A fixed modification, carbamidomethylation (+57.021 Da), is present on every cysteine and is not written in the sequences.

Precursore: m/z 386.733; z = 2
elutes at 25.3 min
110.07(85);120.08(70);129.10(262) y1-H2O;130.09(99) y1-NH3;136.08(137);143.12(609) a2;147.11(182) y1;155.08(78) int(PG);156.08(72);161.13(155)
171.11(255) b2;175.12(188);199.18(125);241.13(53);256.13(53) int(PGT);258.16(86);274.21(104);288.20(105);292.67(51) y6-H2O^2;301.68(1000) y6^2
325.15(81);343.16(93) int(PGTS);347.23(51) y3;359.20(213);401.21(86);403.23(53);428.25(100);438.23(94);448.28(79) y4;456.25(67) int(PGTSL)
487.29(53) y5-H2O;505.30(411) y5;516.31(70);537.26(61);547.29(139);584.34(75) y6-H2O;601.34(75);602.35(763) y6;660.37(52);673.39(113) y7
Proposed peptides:
1. VAPGTSLK (high)
Calculated mass: 771.4491 Da
Share of listed intensity explained: 66%
From protein: phosphoenolpyruvate carboxykinase (GTP) (pck2, Q6P3H6)
Neutral mass: 771.451 Da

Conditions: The sample is from Danio rerio. Cleaved with trypsin. Run on Orbitrap Exploris 480, fragmented with HCD.